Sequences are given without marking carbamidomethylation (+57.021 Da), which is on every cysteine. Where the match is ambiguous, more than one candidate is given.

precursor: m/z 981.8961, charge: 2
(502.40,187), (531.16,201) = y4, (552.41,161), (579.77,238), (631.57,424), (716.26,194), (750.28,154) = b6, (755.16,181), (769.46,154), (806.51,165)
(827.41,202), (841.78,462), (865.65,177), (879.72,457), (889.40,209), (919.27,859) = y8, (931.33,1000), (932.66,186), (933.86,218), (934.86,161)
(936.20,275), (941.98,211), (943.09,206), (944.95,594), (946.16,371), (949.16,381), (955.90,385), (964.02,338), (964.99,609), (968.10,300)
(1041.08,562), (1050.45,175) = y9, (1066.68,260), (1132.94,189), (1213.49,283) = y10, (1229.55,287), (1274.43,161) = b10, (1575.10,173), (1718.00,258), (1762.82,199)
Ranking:
#1 ESM(ox)EAWYMDDSALDQR | possible
#2 ESMEAWYM(ox)DDSALDQR | possible
Protein's organism: Ceratopteris richardii

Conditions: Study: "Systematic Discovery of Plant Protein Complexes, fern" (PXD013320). The sample comes from Ceratopteris richardii. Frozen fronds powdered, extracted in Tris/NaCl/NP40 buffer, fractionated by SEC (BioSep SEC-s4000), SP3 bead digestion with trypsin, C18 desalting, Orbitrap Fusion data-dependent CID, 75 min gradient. Peptides were produced with trypsin as the protease. Source instrument: Orbitrap Fusion. Expect fragment mass errors of up to 0.5 m/z.